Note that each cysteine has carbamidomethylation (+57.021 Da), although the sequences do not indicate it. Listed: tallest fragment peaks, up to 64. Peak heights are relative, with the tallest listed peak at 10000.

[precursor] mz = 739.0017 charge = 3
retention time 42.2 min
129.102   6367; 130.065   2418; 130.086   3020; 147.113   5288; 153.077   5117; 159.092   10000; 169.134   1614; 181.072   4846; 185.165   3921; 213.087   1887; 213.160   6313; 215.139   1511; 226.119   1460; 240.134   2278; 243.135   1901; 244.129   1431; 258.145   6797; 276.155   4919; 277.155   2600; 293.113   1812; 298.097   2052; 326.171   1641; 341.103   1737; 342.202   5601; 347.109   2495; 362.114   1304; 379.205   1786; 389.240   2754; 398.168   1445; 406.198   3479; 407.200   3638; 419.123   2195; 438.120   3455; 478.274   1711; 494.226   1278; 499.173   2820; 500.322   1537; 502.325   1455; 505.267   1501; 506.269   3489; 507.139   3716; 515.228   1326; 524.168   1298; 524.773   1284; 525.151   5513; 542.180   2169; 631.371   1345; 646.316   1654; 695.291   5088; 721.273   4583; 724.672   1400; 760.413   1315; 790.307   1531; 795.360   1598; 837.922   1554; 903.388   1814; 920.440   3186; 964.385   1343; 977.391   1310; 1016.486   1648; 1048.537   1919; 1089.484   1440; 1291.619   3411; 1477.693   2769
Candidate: [+43.0058]-HCNSPVWGADKCEELLEK
Match confidence: firm
Molecular formula: C93H143N27O32S2; Theoretical neutral mass: 2213.9834 Da; Precursor error: -0.1 ppm; Matched intensity: 53%; Bond coverage: 13 of 17; Protein: Core histone macro-H2A.1 (MACROH2A1, O75367)
Fragment ions:
129.10 → y1-H2O
130.09 → y1-NH3
147.11 → y1
153.08 → a1
159.09 → W immonium
181.07 → b1
215.14 → int. EL-CO
243.14 → int. EL
244.13 → int. DK
258.15 → y2-H2O
276.16 → y2
341.10 → b2
362.11 → int. CNS
389.24 → y3
419.12 → int. CEE
438.12 → b3-NH3
502.33 → y4
524.17 → b4-H2O
524.77 → y8^2
525.15 → b4-NH3
542.18 → b4
631.37 → y5
646.32 → y11^2
721.27 → b6-NH3
760.41 → y6
920.44 → y7
1048.54 → y8
1291.62 → y11
1477.69 → y12

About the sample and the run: Source organism: Homo sapiens. Experimental condition: clinical group: histologically normal; time: adult; material: monocytes; extract: basic reversed-phase peptide fractionation; method: basic reversed-phase fractionation, LTQ Orbitrap Elite; fraction: 21. Note that fragmentation was by HCD.